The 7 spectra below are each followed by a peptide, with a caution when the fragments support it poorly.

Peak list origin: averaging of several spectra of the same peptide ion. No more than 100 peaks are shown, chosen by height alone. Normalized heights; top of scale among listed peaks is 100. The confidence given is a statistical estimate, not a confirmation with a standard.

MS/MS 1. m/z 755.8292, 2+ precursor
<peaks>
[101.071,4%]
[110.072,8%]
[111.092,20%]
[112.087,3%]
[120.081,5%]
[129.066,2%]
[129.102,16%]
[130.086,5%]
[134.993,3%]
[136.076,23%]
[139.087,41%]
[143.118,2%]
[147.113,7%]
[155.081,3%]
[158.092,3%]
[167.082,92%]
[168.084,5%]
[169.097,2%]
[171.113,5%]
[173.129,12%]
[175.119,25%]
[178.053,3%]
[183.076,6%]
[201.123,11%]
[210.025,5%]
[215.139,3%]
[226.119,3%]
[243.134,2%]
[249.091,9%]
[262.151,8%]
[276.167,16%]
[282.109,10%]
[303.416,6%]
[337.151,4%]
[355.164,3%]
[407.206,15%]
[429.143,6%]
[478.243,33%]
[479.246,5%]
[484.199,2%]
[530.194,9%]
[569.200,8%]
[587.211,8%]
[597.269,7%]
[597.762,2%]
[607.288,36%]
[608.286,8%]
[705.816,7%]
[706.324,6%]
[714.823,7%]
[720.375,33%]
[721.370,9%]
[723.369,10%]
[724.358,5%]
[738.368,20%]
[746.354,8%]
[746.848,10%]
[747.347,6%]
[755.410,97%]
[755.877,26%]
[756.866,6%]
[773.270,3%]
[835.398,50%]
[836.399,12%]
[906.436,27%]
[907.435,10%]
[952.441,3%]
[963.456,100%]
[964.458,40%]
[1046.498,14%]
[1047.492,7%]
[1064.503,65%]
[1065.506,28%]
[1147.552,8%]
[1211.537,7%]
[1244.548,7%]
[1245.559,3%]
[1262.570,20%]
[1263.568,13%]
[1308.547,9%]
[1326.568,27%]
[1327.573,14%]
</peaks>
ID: [+42.0106]-AADM[+15.9949]TGADIEAMTR
ID confidence: confident, 99%
Alternative assignments: n/a
Molecular formula: C59H99N17O25S2; Backbone bonds with an ion: 12 of 13
Fragment ions: 101.071 (internal GA-CO); 112.087 (immonium R-NH3); 129.066 (internal GA); 158.092 (y_1-NH3); 167.082 (b_2-H2O); 168.084 (b_2-H2O M+1); 175.119 (y_1); 215.139 (internal IE-CO); 243.134 (internal IE); 249.091 (internal M[+15.9949]T); 276.167 (y_2); 282.109 (b_3-H2O); 407.206 (y_3); 429.143 (b_4-H2O); 478.243 (y_4); 479.246 (y_4 M+1); 484.199 (b_5-CH4SO); 530.194 (b_5-H2O); 587.211 (b_6-H2O); 597.269 (y_11-H2O²⁺); 597.762 (y_11-NH3²⁺); 607.288 (y_5); 608.286 (y_5 M+1); 720.375 (y_6); 721.370 (y_6 M+1); 773.270 (b_8-H2O); 835.398 (y_7); 836.399 (y_7 M+1); 906.436 (y_8); 907.435 (y_8 M+1); 963.456 (y_9); 964.458 (y_9 M+1); 1046.498 (y_10-H2O); 1047.492 (y_10-H2O M+1); 1064.503 (y_10); 1065.506 (y_10 M+1); 1147.552 (y_11-CH4SO); 1211.537 (y_11); 1262.570 (y_12-CH4SO); 1263.568 (y_12-CH4SO M+1); 1308.547 (y_12-H2O); 1326.568 (y_12); 1327.573 (y_12 M+1)

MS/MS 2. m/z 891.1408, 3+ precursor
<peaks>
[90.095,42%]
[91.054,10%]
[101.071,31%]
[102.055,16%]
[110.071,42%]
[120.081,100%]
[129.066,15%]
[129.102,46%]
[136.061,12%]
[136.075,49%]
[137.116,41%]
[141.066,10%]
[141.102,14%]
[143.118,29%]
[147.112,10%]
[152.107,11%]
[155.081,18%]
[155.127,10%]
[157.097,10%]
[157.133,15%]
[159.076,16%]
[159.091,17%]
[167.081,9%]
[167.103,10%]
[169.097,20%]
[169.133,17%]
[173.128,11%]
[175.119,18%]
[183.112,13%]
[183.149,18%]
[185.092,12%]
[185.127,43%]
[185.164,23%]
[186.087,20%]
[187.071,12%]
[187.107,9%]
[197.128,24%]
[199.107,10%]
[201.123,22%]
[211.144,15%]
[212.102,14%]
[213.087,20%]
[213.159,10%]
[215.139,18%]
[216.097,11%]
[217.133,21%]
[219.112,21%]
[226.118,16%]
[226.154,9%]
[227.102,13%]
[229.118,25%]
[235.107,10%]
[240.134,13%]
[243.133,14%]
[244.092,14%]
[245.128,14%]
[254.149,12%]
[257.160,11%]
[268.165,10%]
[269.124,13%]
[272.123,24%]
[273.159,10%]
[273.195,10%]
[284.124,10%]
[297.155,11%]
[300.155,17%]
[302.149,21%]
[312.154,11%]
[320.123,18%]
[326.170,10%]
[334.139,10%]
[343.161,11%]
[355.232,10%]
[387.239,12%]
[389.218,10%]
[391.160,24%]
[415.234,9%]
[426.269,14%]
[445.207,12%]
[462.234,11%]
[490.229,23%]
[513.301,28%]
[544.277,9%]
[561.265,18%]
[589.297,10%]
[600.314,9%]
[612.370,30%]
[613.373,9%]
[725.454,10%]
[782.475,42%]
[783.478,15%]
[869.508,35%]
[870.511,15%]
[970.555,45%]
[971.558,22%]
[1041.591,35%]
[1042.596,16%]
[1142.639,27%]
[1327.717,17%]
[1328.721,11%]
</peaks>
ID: VGDFAVAVGNPFGLGQTATSGIVSALGR[+10.0083]
ID confidence: confident, 99%
Alternative assignments: n/a
Molecular formula: C112[13C]6H189N29[15N]4O37; Backbone bonds with an ion: 16 of 27
Fragment ions: 101.071 (immonium Q); 120.081 (immonium F); 129.102 (a_2); 157.097 (b_2); 185.127 (y_1); 269.124 (internal GNP); 272.123 (b_3); 302.149 (internal PFG); 320.123 (internal GDF); 334.139 (internal DFA); 355.232 (y_3); 389.218 (internal FAVA); 391.160 (internal GDFA); 415.234 (internal PFGL); 426.269 (y_4); 462.234 (a_5); 490.229 (b_5); 513.301 (y_5); 589.297 (b_6); 600.314 (internal PFGLGQ); 612.370 (y_6); 613.373 (y_6 M+1); 725.454 (y_7); 782.475 (y_8); 783.478 (y_8 M+1); 869.508 (y_9); 870.511 (y_9 M+1); 970.555 (y_10); 971.558 (y_10 M+1); 1041.591 (y_11); 1042.596 (y_11 M+1); 1142.639 (y_12); 1327.717 (y_14); 1328.721 (y_14 M+1)

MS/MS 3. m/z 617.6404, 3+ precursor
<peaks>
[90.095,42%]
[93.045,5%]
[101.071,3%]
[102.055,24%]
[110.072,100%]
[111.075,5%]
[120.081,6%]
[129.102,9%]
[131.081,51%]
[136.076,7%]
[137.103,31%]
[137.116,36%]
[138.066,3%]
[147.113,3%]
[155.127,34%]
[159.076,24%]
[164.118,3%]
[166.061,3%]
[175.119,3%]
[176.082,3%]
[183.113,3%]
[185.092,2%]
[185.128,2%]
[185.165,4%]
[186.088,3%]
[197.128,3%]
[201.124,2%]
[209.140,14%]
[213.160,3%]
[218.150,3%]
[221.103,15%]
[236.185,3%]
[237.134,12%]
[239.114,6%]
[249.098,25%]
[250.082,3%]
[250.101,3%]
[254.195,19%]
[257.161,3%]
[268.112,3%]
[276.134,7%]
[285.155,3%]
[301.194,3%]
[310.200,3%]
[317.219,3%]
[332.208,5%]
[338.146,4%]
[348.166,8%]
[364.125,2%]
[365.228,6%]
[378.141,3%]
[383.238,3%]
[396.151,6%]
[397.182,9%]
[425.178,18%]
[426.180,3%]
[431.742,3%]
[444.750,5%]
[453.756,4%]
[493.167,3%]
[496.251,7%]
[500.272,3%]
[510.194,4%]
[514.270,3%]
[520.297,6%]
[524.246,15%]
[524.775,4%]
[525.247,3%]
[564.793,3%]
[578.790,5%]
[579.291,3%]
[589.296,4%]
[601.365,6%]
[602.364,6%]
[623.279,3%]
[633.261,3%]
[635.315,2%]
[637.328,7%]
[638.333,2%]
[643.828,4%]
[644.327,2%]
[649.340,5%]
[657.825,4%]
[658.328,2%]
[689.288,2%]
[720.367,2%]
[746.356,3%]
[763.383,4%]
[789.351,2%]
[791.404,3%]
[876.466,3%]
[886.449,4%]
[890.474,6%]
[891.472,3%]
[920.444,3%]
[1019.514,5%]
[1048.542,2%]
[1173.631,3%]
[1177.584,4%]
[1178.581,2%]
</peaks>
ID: SAEHVLTM[+57.0215]LNEH[+57.0215]EVK
ID confidence: likely, 65%
Alternative assignments: SAEHVLTM[+57.0215]LNEHE[+57.0215]VK, unlikely, 15%
The peaks do not settle the modification site.
Fragment ions, assuming the first: 102.055 (immonium E); 110.072 (immonium H); 111.075 (immonium H M+1); 129.102 (y_1-H2O); 131.081 (a_2); 147.113 (y_1); 159.076 (b_2); 285.155 (y_4²⁺); 338.146 (internal AEH); 397.182 (a_4); 425.178 (b_4); 426.180 (b_4 M+1); 496.251 (a_5); 524.246 (b_5); 525.247 (b_5 M+1); 637.328 (b_6); 638.333 (b_6 M+1); 720.367 (b_7-H2O)

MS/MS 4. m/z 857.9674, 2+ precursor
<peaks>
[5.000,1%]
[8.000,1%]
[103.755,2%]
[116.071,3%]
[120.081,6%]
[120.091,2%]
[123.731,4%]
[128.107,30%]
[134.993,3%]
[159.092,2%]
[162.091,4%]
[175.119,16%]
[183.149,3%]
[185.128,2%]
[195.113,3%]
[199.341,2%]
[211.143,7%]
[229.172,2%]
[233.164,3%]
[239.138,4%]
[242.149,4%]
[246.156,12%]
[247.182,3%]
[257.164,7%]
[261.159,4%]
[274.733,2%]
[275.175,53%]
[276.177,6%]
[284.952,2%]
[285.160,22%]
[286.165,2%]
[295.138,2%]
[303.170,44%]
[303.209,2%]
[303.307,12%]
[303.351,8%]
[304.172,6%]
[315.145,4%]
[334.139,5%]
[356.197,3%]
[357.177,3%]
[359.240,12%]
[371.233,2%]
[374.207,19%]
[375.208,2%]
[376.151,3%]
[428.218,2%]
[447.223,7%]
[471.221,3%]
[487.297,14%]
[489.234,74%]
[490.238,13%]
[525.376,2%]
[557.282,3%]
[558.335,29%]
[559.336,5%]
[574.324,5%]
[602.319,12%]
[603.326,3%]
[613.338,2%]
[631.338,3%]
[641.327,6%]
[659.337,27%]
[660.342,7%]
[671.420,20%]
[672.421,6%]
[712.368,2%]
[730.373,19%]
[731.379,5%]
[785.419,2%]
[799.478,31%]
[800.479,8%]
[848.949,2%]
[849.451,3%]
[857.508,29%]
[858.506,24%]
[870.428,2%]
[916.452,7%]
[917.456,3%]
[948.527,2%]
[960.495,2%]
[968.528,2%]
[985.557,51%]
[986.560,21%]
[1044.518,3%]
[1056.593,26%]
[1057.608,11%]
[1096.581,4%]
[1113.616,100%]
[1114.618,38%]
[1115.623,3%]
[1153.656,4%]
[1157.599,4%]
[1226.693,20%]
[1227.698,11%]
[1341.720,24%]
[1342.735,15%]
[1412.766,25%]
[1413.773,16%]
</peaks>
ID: [+42.0106]-IFADLGAWQIAQLAR
ID confidence: confident, 99%
Alternative assignments: n/a
Molecular formula: C80H123N21O21; Backbone bonds with an ion: 13 of 14
Fragment ions: 120.081 (immonium F); 128.107 (a_1); 159.092 (immonium W); 175.119 (y_1); 185.128 (internal IA); 242.149 (internal QI); 246.156 (y_2); 275.175 (a_2); 276.177 (a_2 M+1); 285.160 (b_2-H2O); 286.165 (b_2-H2O M+1); 303.170 (b_2); 315.145 (internal WQ); 334.139 (internal FAD); 356.197 (b_3-H2O); 357.177 (internal ADLG); 359.240 (y_3); 374.207 (b_3); 375.208 (b_3 M+1); 447.223 (internal FADL); 471.221 (b_4-H2O); 487.297 (y_4); 489.234 (b_4); 490.238 (b_4 M+1); 558.335 (y_5); 559.336 (y_5 M+1); 574.324 (a_5); 602.319 (b_5); 603.326 (b_5 M+1); 631.338 (a_6); 641.327 (b_6-H2O); 659.337 (b_6); 660.342 (b_6 M+1); 671.420 (y_6); 672.421 (y_6 M+1); 712.368 (b_7-H2O); 730.373 (b_7); 731.379 (b_7 M+1); 799.478 (y_7); 800.479 (y_7 M+1); 849.451 (precursor-NH3²⁺); 916.452 (b_8); 917.456 (b_8 M+1); 968.528 (y_8-NH3); 985.557 (y_8); 986.560 (y_8 M+1); 1044.518 (b_9); 1056.593 (y_9); 1057.608 (y_9 M+1); 1096.581 (y_10-NH3); 1113.616 (y_10); 1114.618 (y_10 M+1); 1115.623 (y_10 M+2); 1157.599 (b_10); 1226.693 (y_11); 1227.698 (y_11 M+1); 1341.720 (y_12); 1342.735 (y_12 M+1); 1412.766 (y_13); 1413.773 (y_13 M+1)

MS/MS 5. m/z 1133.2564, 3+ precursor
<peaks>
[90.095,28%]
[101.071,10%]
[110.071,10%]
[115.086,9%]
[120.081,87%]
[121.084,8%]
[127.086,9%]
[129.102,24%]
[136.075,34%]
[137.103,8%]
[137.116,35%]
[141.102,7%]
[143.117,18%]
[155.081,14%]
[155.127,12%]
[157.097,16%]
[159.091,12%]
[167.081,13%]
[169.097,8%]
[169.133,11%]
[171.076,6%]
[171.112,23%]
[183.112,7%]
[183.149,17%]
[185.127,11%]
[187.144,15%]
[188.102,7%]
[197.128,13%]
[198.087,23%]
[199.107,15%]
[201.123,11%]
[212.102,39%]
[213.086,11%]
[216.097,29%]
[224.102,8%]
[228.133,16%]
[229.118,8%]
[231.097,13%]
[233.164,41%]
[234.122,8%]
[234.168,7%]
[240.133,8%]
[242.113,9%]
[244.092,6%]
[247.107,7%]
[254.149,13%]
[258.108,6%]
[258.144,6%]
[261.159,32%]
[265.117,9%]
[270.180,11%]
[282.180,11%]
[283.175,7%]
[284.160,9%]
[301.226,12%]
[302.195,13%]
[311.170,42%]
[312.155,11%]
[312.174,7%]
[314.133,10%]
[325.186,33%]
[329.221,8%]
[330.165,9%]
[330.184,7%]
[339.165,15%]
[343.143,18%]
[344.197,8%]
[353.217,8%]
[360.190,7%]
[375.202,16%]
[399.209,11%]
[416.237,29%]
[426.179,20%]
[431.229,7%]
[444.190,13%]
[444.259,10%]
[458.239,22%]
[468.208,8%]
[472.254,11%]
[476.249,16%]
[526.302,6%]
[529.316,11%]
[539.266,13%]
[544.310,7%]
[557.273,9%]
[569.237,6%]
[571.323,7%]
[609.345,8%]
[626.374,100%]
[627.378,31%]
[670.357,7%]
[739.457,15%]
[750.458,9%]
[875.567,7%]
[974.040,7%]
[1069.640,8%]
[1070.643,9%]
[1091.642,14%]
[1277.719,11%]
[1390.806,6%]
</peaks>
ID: FLNTLYTMGPSPEPNMTILWSEK[+8.0142]LPLNFK[+8.0142]
ID confidence: confident, 99%
Alternative assignments: n/a
Molecular formula: C146[13C]12H241N31[15N]4O43S2; Backbone bonds with an ion: 14 of 28
Fragment ions: 120.081 (immonium F); 121.084 (immonium F M+1); 136.075 (immonium Y); 137.116 (y_1-H2O); 155.127 (y_1); 159.091 (immonium W); 224.102 (internal GPS-H2O); 233.164 (a_2); 234.168 (a_2 M+1); 242.113 (internal GPS); 261.159 (b_2); 302.195 (y_2); 314.133 (internal SPE); 325.186 (internal PLN); 339.165 (internal GPSP); 343.143 (internal PNM); 375.202 (b_3); 399.209 (y_3-NH3); 416.237 (y_3); 444.190 (internal PNMT); 458.239 (b_4-H2O); 472.254 (internal PLNF); 476.249 (b_4); 529.316 (y_4); 539.266 (internal WSEK[+8.0142]); 557.273 (internal PNMTI); 569.237 (internal PEPNM); 571.323 (b_5-H2O); 609.345 (y_5-NH3); 626.374 (y_5); 627.378 (y_5 M+1); 670.357 (internal PNMTIL); 739.457 (y_6); 875.567 (y_7); 974.040 (y_16²⁺); 1091.642 (y_9); 1277.719 (y_10); 1390.806 (y_11)

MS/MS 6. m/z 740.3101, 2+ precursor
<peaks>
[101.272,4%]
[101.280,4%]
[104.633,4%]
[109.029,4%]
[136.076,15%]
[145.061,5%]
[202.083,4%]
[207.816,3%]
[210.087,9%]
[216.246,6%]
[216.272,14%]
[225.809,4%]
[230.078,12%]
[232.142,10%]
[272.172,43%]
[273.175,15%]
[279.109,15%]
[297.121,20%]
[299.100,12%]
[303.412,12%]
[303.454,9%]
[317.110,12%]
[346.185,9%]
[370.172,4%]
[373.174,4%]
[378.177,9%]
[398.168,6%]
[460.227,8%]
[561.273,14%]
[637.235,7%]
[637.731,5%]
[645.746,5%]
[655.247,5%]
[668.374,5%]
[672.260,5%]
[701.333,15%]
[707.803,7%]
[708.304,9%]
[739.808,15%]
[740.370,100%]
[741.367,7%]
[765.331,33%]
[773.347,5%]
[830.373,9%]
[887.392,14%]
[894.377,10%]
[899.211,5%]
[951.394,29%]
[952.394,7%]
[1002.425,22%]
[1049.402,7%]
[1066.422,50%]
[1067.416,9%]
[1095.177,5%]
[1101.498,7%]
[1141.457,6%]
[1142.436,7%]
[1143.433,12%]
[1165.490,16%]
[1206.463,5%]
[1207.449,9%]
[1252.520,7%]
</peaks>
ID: [+56.0262]-NGSVDGEGM[+15.9949]TNNGR
ID confidence: confident, 99%
Alternative assignments: n/a
Molecular formula: C55H90N20O26S; Backbone bonds with an ion: 11 of 13
Fragment ions: 210.087 (b_2-H2O); 232.142 (y_2); 297.121 (b_3-H2O); 346.185 (y_3); 460.227 (y_4); 561.273 (y_5); 701.333 (y_7-CH4SO); 708.304 (y_6); 765.331 (y_7); 830.373 (y_8-CH4SO); 887.392 (y_9-CH4SO); 894.377 (y_8); 951.394 (y_9); 952.394 (y_9 M+1); 1002.425 (y_10-CH4SO); 1049.402 (y_10-NH3); 1066.422 (y_10); 1067.416 (y_10 M+1); 1101.498 (y_11-CH4SO); 1165.490 (y_11); 1252.520 (y_12)

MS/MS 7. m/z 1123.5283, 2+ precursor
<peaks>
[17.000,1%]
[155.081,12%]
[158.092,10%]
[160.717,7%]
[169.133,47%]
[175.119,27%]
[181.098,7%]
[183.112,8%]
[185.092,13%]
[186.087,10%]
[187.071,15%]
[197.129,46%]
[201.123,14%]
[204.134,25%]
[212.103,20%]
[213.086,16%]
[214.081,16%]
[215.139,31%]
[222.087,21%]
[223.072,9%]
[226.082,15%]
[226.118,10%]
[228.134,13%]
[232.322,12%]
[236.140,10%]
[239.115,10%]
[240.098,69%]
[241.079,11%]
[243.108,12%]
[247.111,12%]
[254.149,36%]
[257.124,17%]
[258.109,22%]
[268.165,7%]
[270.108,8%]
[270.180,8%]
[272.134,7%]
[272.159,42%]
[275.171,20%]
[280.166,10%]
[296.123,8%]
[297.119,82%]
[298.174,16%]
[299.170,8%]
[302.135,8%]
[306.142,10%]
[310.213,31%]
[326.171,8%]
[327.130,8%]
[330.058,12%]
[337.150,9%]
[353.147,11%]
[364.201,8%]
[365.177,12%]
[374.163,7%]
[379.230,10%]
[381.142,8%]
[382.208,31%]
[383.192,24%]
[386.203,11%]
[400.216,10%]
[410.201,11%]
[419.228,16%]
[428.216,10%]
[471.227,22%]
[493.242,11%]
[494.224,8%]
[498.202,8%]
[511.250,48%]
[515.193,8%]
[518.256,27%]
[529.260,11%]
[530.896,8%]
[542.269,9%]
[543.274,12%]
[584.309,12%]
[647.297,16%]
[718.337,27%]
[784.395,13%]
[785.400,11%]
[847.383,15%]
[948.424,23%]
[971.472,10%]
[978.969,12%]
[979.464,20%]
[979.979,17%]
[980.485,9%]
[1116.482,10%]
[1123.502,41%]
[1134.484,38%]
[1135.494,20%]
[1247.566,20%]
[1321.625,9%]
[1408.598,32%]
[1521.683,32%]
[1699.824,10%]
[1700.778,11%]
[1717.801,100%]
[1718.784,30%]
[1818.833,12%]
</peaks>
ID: EQGLTPVLC[+58.0055]IGETEAENEAGK
ID confidence: confident, 99%
Alternative assignments: n/a
Molecular formula: C93H152N24O38S; Backbone bonds with an ion: 14 of 20
Fragment ions: 158.092 (internal QG-CO); 169.133 (internal PV-CO); 186.087 (internal QG); 187.071 (internal GE); 197.129 (internal PV); 204.134 (y_2); 215.139 (internal LT); 240.098 (b_2-H2O); 241.079 (b_2-NH3); 254.149 (internal GLT-H2O); 258.109 (b_2); 272.159 (internal GLT); 275.171 (y_3); 280.166 (internal TPV-H2O); 297.119 (b_3-H2O); 298.174 (internal TPV); 299.170 (internal QGL); 302.135 (internal TEA); 310.213 (internal PVL); 386.203 (y_4-H2O); 400.216 (a_4); 410.201 (b_4-H2O); 428.216 (b_4); 471.227 (internal PVLC[+58.0055]); 511.250 (b_5-H2O); 518.256 (y_5); 529.260 (b_5); 584.309 (internal PVLC[+58.0055]I); 647.297 (y_6); 718.337 (y_7); 847.383 (y_8); 948.424 (y_9); 1116.482 (y_11-H2O); 1134.484 (y_11); 1135.494 (y_11 M+1); 1247.566 (y_12); 1408.598 (y_13); 1521.683 (y_14); 1700.778 (y_16-NH3); 1717.801 (y_16); 1718.784 (y_16 M+1); 1818.833 (y_17)

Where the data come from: The material is from Escherichia coli. The spectra were recorded with HCD fragmentation.